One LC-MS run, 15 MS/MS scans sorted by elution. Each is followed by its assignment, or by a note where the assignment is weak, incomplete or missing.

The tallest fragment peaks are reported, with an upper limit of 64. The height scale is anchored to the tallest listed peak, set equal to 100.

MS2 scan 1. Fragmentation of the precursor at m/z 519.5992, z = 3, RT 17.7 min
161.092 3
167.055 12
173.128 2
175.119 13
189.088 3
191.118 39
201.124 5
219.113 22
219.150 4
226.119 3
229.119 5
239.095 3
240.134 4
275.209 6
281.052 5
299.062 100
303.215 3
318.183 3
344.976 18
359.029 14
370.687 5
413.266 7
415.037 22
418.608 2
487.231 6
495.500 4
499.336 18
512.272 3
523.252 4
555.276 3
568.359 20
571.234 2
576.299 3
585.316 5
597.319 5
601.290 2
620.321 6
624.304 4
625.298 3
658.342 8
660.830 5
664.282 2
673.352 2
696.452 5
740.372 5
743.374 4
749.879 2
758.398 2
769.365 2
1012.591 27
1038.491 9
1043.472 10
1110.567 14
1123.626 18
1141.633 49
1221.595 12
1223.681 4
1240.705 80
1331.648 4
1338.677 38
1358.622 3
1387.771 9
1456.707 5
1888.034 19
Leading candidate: AFVESTQKS(+79.97)PVKR
Confidence in the match: high
Molecular formula: C65H110N19O23P; Theoretical neutral mass: 1555.7760 Da; Precursor error: -0.1 ppm; Share of listed intensity explained: 52%; Order not shown by the fragments: T6-S9, P10-V11
What each peak is: {"y1": 175.119, "y2": 303.215, "y4": 499.336, "y8²⁺": 512.272, "y9": 1110.567, "y11": 1338.677, "y12²⁺": 743.374, "b2": 219.113, "b3": 318.183, "y5-H3PO4": 568.359, "y6-H3PO4": 696.452, "y9-H3PO4": 1012.591, "y10-H3PO4": 1141.633, "y10-H2O": 1221.595, "y11-H3PO4": 1240.705, "y12-H3PO4": 1387.771, "a2": 191.118, "internal ST-CO": 161.092, "internal ST": 189.088, "internal VE-CO": 201.124, "internal VE": 229.119}

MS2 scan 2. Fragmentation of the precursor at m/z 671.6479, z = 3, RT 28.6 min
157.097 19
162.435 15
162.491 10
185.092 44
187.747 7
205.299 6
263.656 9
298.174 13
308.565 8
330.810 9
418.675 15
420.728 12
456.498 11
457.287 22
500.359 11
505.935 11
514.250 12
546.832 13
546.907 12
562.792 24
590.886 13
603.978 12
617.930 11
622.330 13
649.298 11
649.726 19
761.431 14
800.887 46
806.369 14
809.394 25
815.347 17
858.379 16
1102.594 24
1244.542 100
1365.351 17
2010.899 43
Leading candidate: SPLSETQGGSVSSATS(+79.97)PGRK
Confidence in the match: medium
Also possible: SPLSETQGGSVSS(+79.97)ATSPGRK - very low; SPLSETQGGSVS(+79.97)SATSPGRK - very low
Localization is not certain.
What each peak is (best match): {"y4": 457.287, "y17²⁺": 858.379, "b2": 185.092, "b3": 298.174, "b5": 514.250, "y5-H3PO4²⁺": 263.656, "y17-H3PO4²⁺": 809.394, "a2": 157.097}

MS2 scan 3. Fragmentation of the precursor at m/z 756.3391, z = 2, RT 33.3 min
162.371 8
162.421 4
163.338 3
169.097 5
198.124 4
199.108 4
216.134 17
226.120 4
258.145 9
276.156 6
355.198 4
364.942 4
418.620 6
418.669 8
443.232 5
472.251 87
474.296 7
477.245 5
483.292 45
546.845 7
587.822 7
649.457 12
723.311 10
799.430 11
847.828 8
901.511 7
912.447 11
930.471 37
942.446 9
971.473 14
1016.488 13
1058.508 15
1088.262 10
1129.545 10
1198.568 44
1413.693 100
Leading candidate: SKS(+79.97)ASGDVLDPAER
Confidence in the match: fairly high
Molecular formula: C58H99N18O27P; Theoretical neutral mass: 1510.6665 Da; Precursor error: -1.9 ppm; Share of listed intensity explained: 39%; Order not shown by the fragments: S1-K2, G6-D7, V8-D10, P11-R14
What each peak is: {"y4": 472.251, "y7": 799.430, "y9": 971.473, "y10": 1058.508, "y11": 1129.545, "b2": 216.134, "y12-H3PO4": 1198.568, "b2-H2O": 198.124, "b2-NH3": 199.108, "b10-H3PO4": 942.446, "internal PA": 169.097}

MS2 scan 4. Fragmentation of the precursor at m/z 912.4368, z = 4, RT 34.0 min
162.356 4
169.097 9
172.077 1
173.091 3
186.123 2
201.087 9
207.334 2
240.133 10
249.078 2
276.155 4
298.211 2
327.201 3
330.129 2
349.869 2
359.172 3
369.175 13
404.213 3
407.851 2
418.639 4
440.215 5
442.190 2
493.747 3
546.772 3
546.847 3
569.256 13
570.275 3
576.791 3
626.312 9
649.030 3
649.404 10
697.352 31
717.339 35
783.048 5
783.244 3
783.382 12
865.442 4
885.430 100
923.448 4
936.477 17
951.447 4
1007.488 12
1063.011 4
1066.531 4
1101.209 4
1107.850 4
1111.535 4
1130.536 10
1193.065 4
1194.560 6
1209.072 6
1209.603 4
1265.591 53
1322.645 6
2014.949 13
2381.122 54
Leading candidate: AEEPAAPKEEAAAPAAEPTKPTEETGSTPAPSEQKE
Confidence in the match: fairly high
Molecular formula: C154H244N40O62; Theoretical neutral mass: 3645.7170 Da; Precursor error: +0.3 ppm; Share of listed intensity explained: 57%; Order not shown by the fragments: A1-E2, P4-A6, P7-E9, E10-A12, P14-E17, P18-T25, G26-S27, P29-A30, P31-E33, K35-E36
What each peak is: {"y2": 276.155, "y3": 404.213, "y6": 717.339, "y6²⁺": 359.172, "y8": 885.430, "y9²⁺": 493.747, "y11": 1130.536, "y19²⁺": 1007.488, "b2": 201.087, "b3": 330.129, "b6": 569.256, "b9": 923.448, "b12": 1194.560, "b13": 1265.591, "a2": 173.091, "internal PA": 169.097, "internal PAA": 240.133, "internal PTK": 327.201, "internal EPAA": 369.175, "internal PSEQ": 442.190, "internal PKEEAA": 626.312}

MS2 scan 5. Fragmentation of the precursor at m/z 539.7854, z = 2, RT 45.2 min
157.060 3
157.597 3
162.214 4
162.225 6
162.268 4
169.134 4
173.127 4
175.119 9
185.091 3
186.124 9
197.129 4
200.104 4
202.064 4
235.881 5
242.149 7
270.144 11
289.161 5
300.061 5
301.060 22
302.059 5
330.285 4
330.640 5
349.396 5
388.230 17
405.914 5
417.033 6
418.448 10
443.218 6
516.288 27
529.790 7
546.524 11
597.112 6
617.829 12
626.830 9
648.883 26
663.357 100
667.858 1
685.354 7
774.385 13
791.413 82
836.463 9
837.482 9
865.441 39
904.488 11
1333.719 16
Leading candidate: SSLQFQVNR
Confidence in the match: high
Molecular formula: C46H75N15O15; Theoretical neutral mass: 1077.5567 Da; Precursor error: -0.4 ppm; Share of listed intensity explained: 49%; Order not shown by the fragments: S1-L3
What each peak is: {"y1": 175.119, "y2": 289.161, "y3": 388.230, "y4": 516.288, "y5": 663.357, "y6": 791.413, "y6-NH3": 774.385, "b2-H2O": 157.060, "b3-H2O": 270.144, "internal LQ": 242.149}

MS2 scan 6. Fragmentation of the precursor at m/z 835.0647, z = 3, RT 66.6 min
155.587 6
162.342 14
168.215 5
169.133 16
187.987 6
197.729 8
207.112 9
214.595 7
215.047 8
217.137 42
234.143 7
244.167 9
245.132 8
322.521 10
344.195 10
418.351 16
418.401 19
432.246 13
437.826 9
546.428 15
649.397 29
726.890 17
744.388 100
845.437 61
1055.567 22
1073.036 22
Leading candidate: IMSFTQDKTQTS(+79.97)PITPSQPTSK
Confidence in the match: medium
Also possible: IMS(+79.97)FTQDKTQTSPITPSQPTSK - very low; IMSFTQDKTQT(+79.97)SPITPSQPTSK - very low
Localization is not certain.
What each peak is (best match): {"y2": 234.143, "y4": 432.246, "y7": 744.388, "y8": 845.437, "y10": 1055.567, "b2": 245.132, "a2": 217.137}

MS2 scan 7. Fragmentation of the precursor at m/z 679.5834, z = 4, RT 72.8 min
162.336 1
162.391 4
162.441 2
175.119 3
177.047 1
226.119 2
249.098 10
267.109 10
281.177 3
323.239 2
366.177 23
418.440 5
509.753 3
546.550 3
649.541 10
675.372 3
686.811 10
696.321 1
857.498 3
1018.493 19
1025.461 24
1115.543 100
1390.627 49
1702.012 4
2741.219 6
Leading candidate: EHVPEDSRPATGNPLPPQIFNEDR
Confidence in the match: fairly high
Molecular formula: C117H179N35O40; Theoretical neutral mass: 2714.3049 Da; Precursor error: -0.1 ppm; Share of listed intensity explained: 76%; Order not shown by the fragments: E1-H2, P4-N13, P14-L15, P17-D23
What each peak is: {"y1": 175.119, "y8": 1018.493, "y8²⁺": 509.753, "y9": 1115.543, "b2": 267.109, "b3": 366.177, "b13": 1390.627, "b2-H2O": 249.098, "b13-H2O²⁺": 686.811, "internal PQ": 226.119}

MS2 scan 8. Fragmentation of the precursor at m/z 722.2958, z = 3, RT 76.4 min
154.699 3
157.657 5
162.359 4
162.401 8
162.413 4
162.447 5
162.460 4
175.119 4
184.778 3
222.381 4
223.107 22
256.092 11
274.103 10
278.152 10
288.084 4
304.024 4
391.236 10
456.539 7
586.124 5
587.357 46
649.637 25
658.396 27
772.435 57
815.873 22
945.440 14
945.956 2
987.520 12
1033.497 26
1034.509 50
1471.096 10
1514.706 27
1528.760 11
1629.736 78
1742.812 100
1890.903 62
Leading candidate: S(+79.97)YSEEDGDAGSSQNAPVLMK
Confidence in the match: low
Also possible: SY(+79.97)SEEDGDAGSSQNAPVLMK - very low; SYSEEDGDAGS(+79.97)SQNAPVLMK - very low; SYS(+79.97)EEDGDAGSSQNAPVLMK - very low
Localization is not certain.
What each peak is (best match): {"y2": 278.152, "y3": 391.236, "y5": 587.357, "y6": 658.396, "y7": 772.435, "y9": 987.520}

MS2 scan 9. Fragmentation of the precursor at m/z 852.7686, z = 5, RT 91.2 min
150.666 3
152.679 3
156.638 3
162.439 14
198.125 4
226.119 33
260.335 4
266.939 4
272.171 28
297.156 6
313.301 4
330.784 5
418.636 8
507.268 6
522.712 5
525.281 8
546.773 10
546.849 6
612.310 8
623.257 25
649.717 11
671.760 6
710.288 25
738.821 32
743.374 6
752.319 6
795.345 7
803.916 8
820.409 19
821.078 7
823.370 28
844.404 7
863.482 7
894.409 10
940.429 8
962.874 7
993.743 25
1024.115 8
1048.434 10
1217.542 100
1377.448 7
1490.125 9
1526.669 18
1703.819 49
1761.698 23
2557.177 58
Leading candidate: TLHHHQDAYNPPDITSSYSPHMDMSDYPQALSPSS(+79.97)PR
Confidence in the match: medium
Also possible: TLHHHQDAYNPPDITSSYSPHMDMSDYPQALSPS(+79.97)SPR - very low
Localization is not certain.
What each peak is (best match): {"y2": 272.171, "y5": 623.257, "y6": 710.288, "y7": 823.370, "y8": 894.409, "y18²⁺": 1048.434, "b8": 940.429, "b10": 1217.542, "b13": 1526.669, "y5-H3PO4": 525.281, "y6-H3PO4": 612.310, "internal PQA": 297.156}

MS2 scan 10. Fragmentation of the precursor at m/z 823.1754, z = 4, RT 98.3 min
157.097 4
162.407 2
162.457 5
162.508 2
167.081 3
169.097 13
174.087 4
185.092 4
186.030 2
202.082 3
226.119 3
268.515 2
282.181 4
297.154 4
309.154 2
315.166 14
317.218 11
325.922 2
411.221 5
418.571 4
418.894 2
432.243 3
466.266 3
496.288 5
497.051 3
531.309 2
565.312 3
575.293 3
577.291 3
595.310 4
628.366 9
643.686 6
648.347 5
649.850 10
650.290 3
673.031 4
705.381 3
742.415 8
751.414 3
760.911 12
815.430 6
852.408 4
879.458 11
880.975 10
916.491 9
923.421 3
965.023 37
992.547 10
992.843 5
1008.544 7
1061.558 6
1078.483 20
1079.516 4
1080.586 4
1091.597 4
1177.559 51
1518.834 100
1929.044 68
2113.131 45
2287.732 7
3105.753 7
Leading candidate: NSIVTS(+79.97)PKGNVPSPALEPQTTVIHNPVDGIK
Confidence in the match: fairly high
Also possible: NSIVT(+79.97)SPKGNVPSPALEPQTTVIHNPVDGIK - very low
Localization is not certain.
Molecular formula: C141H234N39O49P; Theoretical neutral mass: 3288.6755 Da; Precursor error: -0.9 ppm; Share of listed intensity explained: 81%; Order not shown by the fragments: N1-S2, V4-N10, L16-E17, P18-V22, G29-K31
What each peak is (best match): {"y3": 317.218, "y4": 432.243, "y5": 531.309, "y6": 628.366, "y7": 742.415, "y8": 879.458, "y9": 992.547, "y14": 1518.834, "y16²⁺": 880.975, "y17²⁺": 916.491, "y18": 1929.044, "y18²⁺": 965.023, "y18³⁺": 643.686, "y19²⁺": 1008.544, "y20": 2113.131, "b2": 202.082, "b3": 315.166, "b10": 1078.483, "b11": 1177.559, "y14-NH3²⁺": 751.414, "y15-H2O²⁺": 815.430, "b3-H2O": 297.154, "a2": 174.087, "internal PS-CO": 157.097, "internal PS-H2O": 167.081, "internal PA": 169.097, "internal PS": 185.092, "internal PQ": 226.119, "internal PAL": 282.181, "internal PALE": 411.221, "internal PSPAL": 466.266, "internal PKGNV": 496.288, "internal PSPALE": 595.310}

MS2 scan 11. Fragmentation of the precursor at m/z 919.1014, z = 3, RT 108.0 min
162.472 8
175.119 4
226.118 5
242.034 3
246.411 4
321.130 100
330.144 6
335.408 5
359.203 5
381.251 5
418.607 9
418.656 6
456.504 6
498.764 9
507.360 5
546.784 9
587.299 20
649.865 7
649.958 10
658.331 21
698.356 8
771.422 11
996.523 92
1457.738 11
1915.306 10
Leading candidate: GGHPVS(+79.97)PGSSAPTSPYSLPQIAPMPSR
Confidence in the match: very low
Also possible: GGHPVSPGSSAPTS(+79.97)PYSLPQIAPMPSR - very low; GGHPVSPGSSAPTSPY(+79.97)SLPQIAPMPSR - very low; GGHPVSPGSS(+79.97)APTSPYSLPQIAPMPSR - very low
Localization is not certain.
What each peak is (best match): {"y1": 175.119, "y3": 359.203, "y5": 587.299, "y6": 658.331, "y7": 771.422, "y9": 996.523, "y9²⁺": 498.764, "internal PQ": 226.118}

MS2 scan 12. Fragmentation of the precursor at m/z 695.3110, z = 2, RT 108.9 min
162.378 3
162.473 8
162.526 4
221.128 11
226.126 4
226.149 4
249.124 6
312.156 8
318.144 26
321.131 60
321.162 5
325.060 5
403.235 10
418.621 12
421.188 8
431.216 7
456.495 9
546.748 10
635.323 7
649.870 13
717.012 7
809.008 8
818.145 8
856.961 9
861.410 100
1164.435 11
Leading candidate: TFS(+79.97)LPETLC(+57.02)NK
Confidence in the match: fairly high
Molecular formula: C57H93N14O22PS; Theoretical neutral mass: 1388.6047 Da; Precursor error: +2.0 ppm; Share of listed intensity explained: 46%; Order not shown by the fragments: T1-F2, S3-L4, P5-E6, T7-L8, C9-K11
What each peak is: {"y3": 421.188, "y5": 635.323, "y7": 861.410, "y7²⁺": 431.216, "b2": 249.124, "b3-H3PO4": 318.144, "a2": 221.128}

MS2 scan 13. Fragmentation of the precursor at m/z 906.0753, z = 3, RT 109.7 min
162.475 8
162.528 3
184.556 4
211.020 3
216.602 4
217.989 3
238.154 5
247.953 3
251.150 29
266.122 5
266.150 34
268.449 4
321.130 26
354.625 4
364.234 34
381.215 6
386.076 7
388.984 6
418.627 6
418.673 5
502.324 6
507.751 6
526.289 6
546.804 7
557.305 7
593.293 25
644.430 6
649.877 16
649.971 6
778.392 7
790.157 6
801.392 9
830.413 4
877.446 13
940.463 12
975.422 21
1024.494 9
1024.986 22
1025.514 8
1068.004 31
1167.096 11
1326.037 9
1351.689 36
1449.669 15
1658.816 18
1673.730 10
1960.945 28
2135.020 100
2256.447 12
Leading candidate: MSS(+79.97)PVSSGGSTPSVHFFHTLPDFSK
Confidence in the match: medium
Also possible: MS(+79.97)SPVSSGGSTPSVHFFHTLPDFSK - very low
Localization is not certain.
What each peak is (best match): {"y3": 381.215, "y5": 593.293, "y14": 1658.816, "y18": 1960.945, "y19²⁺": 1024.494, "y20": 2135.020, "y20²⁺": 1068.004, "b3": 386.076}

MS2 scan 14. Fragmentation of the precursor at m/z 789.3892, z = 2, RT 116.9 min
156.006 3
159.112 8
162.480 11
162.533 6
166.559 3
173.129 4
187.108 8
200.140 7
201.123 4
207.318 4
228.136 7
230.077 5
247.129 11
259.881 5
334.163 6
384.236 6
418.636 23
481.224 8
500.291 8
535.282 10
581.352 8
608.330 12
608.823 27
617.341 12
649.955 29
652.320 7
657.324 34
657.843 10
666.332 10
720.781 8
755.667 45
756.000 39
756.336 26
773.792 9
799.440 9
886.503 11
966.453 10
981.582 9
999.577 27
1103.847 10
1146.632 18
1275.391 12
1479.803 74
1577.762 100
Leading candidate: NLRKS(+79.97)FASLFSVE
Confidence in the match: medium
Also possible: NLRKSFAS(+79.97)LFSVE - very low
Localization is not certain.
What each peak is (best match): {"y2": 247.129, "y3": 334.163, "y4": 481.224, "b2": 228.136, "b3": 384.236, "b11²⁺": 666.332, "b5-H3PO4": 581.352, "b8-H3PO4": 886.503, "b8-H2O": 966.453, "b9-H3PO4": 999.577, "b9-H3PO4²⁺": 500.291, "b10-H3PO4": 1146.632, "b11-H3PO4²⁺": 617.341, "b11-H2O²⁺": 657.324, "a2": 200.140}

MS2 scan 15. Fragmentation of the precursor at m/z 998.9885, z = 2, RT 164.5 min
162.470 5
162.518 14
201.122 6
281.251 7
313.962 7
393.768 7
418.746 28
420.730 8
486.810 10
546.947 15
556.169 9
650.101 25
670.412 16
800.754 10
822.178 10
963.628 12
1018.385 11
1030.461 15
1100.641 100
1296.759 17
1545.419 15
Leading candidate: SLSMDS(+79.97)PVPVFSPALELK
Confidence in the match: low
Also possible: SLS(+79.97)MDSPVPVFSPALELK - very low
Localization is not certain.
What each peak is (best match): {"y6": 670.412, "y10": 1100.641, "y12": 1296.759, "b2": 201.122}

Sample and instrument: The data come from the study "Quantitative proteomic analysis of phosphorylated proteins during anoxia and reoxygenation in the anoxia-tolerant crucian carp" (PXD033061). The sample was prepared from Carassius carassius. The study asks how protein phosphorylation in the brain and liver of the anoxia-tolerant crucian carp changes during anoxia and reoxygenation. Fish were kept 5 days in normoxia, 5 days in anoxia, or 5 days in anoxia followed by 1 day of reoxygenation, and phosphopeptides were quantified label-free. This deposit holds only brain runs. Brain tissue lysed, acetone-precipitated, reduced, alkylated and trypsin-digested; phosphopeptides enriched on TiO2; nano-LC C18 50 cm, 180 min gradient; Q Exactive data-dependent top-10 HCD, label-free quantitation. Experimental condition: material: brain; extract: phosphopeptides (TiO2 enrichment). Proteins were subjected to digestion with trypsin. Tandem mass spectra were obtained on Q Exactive.